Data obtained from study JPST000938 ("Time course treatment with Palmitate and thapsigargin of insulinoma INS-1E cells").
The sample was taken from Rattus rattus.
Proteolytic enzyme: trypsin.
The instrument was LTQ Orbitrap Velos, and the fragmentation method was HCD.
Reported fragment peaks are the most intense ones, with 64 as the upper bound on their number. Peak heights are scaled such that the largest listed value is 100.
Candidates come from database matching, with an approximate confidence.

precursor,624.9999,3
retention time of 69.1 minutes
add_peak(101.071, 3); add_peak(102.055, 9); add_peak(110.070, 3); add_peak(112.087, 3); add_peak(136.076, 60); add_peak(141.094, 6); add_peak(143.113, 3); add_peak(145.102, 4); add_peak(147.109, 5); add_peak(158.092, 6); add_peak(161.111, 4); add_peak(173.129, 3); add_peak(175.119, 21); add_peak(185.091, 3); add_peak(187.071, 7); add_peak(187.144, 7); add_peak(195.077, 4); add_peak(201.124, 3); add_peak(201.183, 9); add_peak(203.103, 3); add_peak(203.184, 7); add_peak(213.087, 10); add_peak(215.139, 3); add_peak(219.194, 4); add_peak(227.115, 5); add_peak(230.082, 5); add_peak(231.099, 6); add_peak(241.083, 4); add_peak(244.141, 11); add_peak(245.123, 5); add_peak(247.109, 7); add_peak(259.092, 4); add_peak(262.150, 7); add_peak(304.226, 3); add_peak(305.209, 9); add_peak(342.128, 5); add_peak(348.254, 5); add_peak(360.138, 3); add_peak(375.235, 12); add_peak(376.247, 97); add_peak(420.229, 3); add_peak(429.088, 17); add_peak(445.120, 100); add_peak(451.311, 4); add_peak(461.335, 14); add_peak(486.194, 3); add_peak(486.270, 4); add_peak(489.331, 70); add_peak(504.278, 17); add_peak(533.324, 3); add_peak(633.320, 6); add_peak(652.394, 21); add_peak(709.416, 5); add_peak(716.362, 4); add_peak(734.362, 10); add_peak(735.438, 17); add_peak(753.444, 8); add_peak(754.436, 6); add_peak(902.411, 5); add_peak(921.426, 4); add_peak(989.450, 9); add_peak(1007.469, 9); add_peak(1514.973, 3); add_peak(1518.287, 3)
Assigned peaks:
ion	m/z
y1	175.119
y2	262.150
y3	375.235
y4	504.278
y5	633.320
y6	734.362
y9	1007.469
b1	376.247
b2	489.331
b3	652.394
b4	753.444
y1-NH3	158.092
y2-H2O	244.141
y2-NH3	245.123
y4-H2O	486.270
y6-H2O	716.362
y8-H2O	902.411
y9-H2O	989.450
b4-H2O	735.438
a1	348.254
a2	461.335
internal LS-CO	173.129
internal GE	187.071
internal TL-CO	187.144
internal LS	201.124
internal ET-CO	203.103
internal ET-H2O	213.087
internal TL	215.139
internal ET	231.099
internal EE-H2O	241.083
internal EE	259.092
internal ETE-H2O	342.128
internal ETE	360.138
E immonium	102.055
R-NH3 immonium	112.087
Y immonium	136.076
tag ion	305.209
b4 iso1	754.436
What it could be:
1. [iTRAQ8plex]-ALYTLSGETEELSR 99%
Modifications: an iTRAQ 8-plex tag on the N-terminus
Formula: C74[13C]7H133N20[15N]O29
Calculated mass: 1871.9783 Da
Precursor error: -0.2 ppm
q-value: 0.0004
Neutral mass: 1871.978 Da